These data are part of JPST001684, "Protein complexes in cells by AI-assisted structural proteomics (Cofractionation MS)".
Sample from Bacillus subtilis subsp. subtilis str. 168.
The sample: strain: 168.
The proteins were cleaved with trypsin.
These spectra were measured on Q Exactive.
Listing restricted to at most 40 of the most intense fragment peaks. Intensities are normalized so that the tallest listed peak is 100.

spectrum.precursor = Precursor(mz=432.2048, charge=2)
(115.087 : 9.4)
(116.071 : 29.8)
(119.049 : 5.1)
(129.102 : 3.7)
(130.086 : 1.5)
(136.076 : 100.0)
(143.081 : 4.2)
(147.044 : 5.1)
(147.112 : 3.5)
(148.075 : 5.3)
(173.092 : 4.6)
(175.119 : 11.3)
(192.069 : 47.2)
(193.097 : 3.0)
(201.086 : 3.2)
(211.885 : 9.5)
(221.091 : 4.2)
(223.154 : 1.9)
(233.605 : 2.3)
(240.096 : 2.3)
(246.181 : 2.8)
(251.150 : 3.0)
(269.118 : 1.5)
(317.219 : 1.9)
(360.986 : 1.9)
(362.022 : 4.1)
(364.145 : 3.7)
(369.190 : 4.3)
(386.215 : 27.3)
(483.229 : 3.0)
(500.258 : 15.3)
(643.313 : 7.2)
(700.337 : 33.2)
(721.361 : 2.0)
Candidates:
- YGE[+14.0157]NPNR | 90%
Mods: methylation on E3; Molecular formula: C36H54N12O13; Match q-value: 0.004; Measured neutral mass: 862.395 Da; Order not shown by the fragments: P5-N6
Assigned peaks:
Imm-Y 136.076
internal GE[+14.0157]-CO 173.092
y1 175.119
a2 193.097
internal GE[+14.0157] 201.086
b2 221.091
y3-NH3 369.190
y3 386.215
y4-NH3 483.229
y4 500.258
y5 643.313
y6 700.337